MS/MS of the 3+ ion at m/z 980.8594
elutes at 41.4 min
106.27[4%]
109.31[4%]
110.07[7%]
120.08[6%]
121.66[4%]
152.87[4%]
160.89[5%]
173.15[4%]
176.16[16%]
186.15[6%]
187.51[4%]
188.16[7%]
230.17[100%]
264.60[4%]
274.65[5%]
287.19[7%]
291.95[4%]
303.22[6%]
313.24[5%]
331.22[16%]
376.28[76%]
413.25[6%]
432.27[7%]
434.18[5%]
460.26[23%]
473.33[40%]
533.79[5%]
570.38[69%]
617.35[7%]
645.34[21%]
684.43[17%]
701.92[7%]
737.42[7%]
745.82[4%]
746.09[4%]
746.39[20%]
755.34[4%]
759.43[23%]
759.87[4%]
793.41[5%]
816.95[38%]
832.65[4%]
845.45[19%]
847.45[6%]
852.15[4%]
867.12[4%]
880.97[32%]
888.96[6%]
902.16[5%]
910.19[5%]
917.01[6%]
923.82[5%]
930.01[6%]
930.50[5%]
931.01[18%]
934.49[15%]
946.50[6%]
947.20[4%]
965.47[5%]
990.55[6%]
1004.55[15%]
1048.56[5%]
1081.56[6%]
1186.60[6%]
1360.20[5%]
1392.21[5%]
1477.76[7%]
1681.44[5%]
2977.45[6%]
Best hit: (tmt)-TEGGATVTVK(tmt)DDQVFSM(diox)NPPK(tmt)
P(correct): 0.90
Chemical formula: C119[13C]12H213N28[15N]3O42S | Precursor error: +1.5 ppm | Intensity explained: 69% | Cleavages seen: 17 of 20 | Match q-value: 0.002 | Organism: Mus musculus | Measured neutral mass: 2939.556 Da | Residues whose order the peaks leave open: G3-A5, V9-K10
Peak identities: 376.28 (y1+), 473.33 (y2+), 570.38 (y3+), 684.43 (y4+), 847.45 (y5+), 934.49 (y6+), 1081.56 (y7+), 1048.56 (y14++), 331.22 (b1+), 460.26 (b2+), 645.34 (b5+), 746.39 (b6+), 845.45 (b7+), 946.50 (b8+), 701.92 (b10++), 759.43 (b11++), 816.95 (b12++), 880.97 (b13++), 930.50 (b14++), 303.22 (a1+), 432.27 (a2+), 617.35 (a5+), 120.08 (immonium F), 230.17 (cleaved tag)

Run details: organism=Mus musculus. Sample conditions: strain: C57BL/6 background; material: tibialis anterior muscle; health: mixed: healthy and Duchenne muscular dystrophy models; time: 16 weeks of age; multiplexed genotypes: wild type, mdx, mdx52 (3 mice each); fraction: IEF fraction 65. enzyme=trypsin. How were the spectra acquired? On Q Exactive, using HCD.